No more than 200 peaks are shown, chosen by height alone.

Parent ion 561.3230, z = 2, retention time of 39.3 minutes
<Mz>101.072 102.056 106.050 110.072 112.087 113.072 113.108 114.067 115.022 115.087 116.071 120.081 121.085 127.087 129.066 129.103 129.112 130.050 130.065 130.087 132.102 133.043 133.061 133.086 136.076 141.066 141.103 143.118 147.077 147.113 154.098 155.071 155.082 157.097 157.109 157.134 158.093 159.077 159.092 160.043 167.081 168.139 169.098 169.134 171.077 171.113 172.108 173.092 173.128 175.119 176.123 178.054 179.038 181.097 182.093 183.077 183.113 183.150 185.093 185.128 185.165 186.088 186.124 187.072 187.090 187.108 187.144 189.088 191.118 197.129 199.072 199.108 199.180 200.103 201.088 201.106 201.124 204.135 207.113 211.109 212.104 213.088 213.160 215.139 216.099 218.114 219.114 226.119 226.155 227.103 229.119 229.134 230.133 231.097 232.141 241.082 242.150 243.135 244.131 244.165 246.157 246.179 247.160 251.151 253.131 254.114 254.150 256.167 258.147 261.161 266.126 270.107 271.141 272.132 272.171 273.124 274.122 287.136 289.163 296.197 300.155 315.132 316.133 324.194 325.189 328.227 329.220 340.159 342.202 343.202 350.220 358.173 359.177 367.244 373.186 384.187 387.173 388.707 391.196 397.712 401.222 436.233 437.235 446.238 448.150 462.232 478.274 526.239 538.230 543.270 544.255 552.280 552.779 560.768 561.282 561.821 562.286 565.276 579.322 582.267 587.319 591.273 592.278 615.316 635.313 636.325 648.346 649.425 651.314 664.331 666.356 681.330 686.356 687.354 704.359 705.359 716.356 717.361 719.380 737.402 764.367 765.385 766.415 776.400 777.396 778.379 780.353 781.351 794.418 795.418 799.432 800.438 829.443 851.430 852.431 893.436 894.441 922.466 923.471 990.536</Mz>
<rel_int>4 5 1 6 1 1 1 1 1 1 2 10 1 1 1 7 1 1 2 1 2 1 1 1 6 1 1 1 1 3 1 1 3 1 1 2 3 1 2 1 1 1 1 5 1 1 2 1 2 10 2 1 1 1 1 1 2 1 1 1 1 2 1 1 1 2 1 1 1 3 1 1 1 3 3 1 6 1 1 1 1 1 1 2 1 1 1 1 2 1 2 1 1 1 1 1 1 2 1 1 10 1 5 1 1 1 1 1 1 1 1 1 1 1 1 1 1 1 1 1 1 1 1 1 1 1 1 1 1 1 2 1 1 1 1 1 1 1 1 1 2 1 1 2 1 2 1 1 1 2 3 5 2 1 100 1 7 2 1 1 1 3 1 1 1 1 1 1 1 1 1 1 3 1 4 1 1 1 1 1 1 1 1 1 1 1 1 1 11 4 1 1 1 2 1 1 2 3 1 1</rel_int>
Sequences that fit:
1. LVHQTSAGPVL (90%)
Modifications: none
Monoisotopic mass: 1120.6241 Da
Mass error: +6.6 ppm
Bonds covered: 9 of 10
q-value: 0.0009
Measured neutral mass: 1120.631 Da
Residues the ladder does not order: L1-V2
Annotated peaks: 101.072 Imm-Q, 110.072 Imm-H, 132.102 y1, 185.165 a2, 213.160 b2, 328.227 y3, 350.220 b3, 388.707 b8-H2O²⁺, 397.712 b8²⁺, 437.235 b9-H2O²⁺, 446.238 b9²⁺, 478.274 b4, 579.322 b5, 648.346 b6-H2O, 666.356 b6, 719.380 b7-H2O, 737.402 b7, 776.400 b8-H2O, 794.418 b8, 795.418 b8 iso1, 990.536 b10

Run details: The peptides come from proteins digested with trypsin. How were the spectra acquired? On Q Exactive, using HCD.